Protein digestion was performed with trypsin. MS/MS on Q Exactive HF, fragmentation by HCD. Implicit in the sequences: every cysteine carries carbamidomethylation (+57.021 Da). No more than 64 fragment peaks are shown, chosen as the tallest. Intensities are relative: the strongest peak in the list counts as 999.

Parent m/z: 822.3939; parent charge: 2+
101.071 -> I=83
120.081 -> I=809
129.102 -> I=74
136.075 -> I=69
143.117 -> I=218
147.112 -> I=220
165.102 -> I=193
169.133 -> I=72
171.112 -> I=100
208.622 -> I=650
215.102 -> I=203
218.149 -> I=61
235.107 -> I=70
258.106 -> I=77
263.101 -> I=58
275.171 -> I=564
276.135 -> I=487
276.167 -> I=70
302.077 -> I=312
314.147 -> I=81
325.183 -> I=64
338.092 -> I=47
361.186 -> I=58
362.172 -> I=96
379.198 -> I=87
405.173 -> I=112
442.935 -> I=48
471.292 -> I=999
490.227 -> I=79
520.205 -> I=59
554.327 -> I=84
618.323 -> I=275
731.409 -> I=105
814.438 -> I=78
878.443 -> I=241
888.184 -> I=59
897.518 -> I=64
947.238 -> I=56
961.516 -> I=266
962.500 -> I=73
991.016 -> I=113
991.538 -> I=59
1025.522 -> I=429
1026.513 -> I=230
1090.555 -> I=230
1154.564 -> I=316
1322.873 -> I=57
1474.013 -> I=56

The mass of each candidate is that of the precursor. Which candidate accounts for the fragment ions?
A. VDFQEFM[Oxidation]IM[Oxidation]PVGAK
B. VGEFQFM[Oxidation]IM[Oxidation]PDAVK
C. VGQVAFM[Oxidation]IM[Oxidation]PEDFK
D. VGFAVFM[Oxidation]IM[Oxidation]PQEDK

A. Matched b and y ions per candidate: 12 for A, 1 for B, 1 for C and 1 for D.

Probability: 0.99
Annotation:
mz,ion
471.292,y5
120.081,Imm-F
275.171,y3
276.135,int. FQ
1025.522,y9
1154.564,y10
618.323,y6
961.516,y9-CH4SO
878.443,y8
1090.555,y10-CH4SO
147.112,y1
215.102,b2
405.173,int. FQE
731.409,y7
362.172,b3
554.327,y6-CH4SO
101.071,Imm-Q
490.227,b4
258.106,int. QE
129.102,y1-H2O
235.107,int. DF-CO
218.149,y2
520.205,int. DFQE
263.101,int. DF